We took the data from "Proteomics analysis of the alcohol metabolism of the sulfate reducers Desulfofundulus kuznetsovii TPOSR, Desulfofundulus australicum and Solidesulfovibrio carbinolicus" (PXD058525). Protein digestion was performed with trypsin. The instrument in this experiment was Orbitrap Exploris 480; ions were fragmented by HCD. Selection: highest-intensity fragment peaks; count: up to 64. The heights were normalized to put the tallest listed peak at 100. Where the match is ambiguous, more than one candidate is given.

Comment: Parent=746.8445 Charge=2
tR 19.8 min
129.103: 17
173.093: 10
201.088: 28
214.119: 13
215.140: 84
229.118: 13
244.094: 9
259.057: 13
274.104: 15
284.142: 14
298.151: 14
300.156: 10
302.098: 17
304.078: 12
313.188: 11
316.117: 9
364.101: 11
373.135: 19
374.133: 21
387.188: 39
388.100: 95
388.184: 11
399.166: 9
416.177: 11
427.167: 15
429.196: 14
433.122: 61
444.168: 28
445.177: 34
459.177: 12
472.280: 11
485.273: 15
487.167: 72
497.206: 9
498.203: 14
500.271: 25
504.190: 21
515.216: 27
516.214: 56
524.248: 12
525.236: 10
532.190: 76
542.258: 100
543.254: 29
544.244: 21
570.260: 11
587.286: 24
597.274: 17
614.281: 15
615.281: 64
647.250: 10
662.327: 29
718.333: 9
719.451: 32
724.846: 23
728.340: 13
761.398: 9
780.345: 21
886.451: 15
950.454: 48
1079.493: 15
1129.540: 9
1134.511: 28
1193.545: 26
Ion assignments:
780.345  y6
950.454  y8
1079.493  y9
1193.545  y10
597.274  y10^2+
201.088  b2
300.156  b3
129.103  y1-H2O
886.451  y8-CH4SO
1129.540  y10-CH4SO
525.236  b5-H2O
173.093  a2
Proposed sequence: EAVNEGLEM[+15.9949]DLEK - good
Formula: C61H101N15O26S | Calculated mass: 1491.6763 Da | Precursor error: -1.2 ppm | Intensity explained: 14% | Cleavages seen: 5 of 12 | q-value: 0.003 | Observed mass: 1491.674 Da | Order not fixed by the main ion series: E1-A2, G6-L7, E8-K13